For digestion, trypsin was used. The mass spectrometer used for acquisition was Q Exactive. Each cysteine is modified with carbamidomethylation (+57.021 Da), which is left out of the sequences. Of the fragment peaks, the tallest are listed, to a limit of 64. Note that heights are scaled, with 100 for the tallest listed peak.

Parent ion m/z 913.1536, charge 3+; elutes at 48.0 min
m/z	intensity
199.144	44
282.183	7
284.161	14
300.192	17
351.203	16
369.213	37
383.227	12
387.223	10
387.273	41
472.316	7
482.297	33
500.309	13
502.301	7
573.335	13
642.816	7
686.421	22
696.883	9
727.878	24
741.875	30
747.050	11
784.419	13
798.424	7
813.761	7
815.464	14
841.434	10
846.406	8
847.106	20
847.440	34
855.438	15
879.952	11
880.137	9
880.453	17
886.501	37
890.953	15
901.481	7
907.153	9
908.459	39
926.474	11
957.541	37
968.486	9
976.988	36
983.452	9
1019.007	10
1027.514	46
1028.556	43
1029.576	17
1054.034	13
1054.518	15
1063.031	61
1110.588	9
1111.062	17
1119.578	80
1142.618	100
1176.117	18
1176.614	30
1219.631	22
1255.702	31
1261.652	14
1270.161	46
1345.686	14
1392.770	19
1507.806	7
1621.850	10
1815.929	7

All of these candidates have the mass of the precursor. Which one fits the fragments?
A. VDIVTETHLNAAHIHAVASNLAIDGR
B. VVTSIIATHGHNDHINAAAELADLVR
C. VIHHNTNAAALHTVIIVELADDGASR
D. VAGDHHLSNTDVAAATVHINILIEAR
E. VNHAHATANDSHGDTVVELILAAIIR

Final answer: B, VVTSIIATHGHNDHINAAAELADLVR.

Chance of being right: 99%
Annotated peaks: y11+ (1142.62), y21++ (1119.58), y20++ (1063.03), y24++ (1270.16), y19++ (1027.51), b2+ (199.14), y3+ (387.27), y17++ (908.46), y8+ (886.50), y9+ (957.54), b4-H2O+ (369.21), y18++ (976.99), y24+++ iso1 (847.44), b5-H2O+ (482.30), y12+ (1255.70), b14++ (741.88), y22++ iso1 (1176.61), y6+ (686.42), y23++ (1219.63), y24+++ (847.11), y13+ (1392.77), y22++ (1176.12), b3+ (300.19), y16++ iso1 (880.45), y21-NH3++ (1111.06), y20-NH3++ (1054.52), b17++ (890.95), b16++ (855.44), b13+ (1345.69), y7+ (815.46), y24-NH3++ (1261.65), y20-H2O++ (1054.03), y5+ (573.34), b5+ (500.31), y16++ (879.95), b18++ (926.47), b4+ (387.22), y15+ (1621.85), y19-NH3++ (1019.01), y13++ (696.88), prec-H2O+++ (907.15), y21-H2O++ (1110.59), y18-NH3++ (968.49), b15++ (798.42), y17+ (1815.93), y4+ (502.30), b3-H2O+ (282.18), y14+ (1507.81), a5+ (472.32)